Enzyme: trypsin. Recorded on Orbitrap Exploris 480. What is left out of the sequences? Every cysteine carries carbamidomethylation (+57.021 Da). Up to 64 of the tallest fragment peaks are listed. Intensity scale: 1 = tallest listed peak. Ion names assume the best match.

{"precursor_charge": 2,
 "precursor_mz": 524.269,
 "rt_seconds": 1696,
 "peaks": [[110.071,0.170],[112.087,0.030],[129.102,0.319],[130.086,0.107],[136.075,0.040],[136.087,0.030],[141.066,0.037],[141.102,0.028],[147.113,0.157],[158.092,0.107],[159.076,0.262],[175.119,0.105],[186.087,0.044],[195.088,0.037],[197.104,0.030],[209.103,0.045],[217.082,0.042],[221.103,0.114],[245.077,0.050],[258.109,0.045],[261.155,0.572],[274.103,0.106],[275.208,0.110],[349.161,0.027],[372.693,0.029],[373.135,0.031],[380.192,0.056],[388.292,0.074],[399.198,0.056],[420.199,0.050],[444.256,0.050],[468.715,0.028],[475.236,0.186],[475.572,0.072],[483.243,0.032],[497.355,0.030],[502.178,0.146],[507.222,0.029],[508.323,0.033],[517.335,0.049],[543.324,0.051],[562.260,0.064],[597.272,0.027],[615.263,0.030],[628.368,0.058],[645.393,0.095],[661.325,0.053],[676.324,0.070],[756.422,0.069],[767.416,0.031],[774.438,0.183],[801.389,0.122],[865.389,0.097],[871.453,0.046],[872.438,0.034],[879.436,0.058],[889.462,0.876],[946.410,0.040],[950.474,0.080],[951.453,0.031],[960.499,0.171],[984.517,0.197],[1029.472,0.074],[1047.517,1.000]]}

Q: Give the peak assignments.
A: 147.11: y1; 275.21: y2; 388.29: y3; 517.34: y4; 645.39: y5; 774.44: y6; 889.46: y7; 960.50: y8; 159.08: b2; 274.10: b3; 129.10: y1-18; 130.09: y1-17; 628.37: y5-17; 756.42: y6-18; 871.45: y7-18; 872.44: y7-17; 141.07: b2-18; 373.14: int DEQ; 502.18: int DEQE

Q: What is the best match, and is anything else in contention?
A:
1. SADEQEIKK | 99%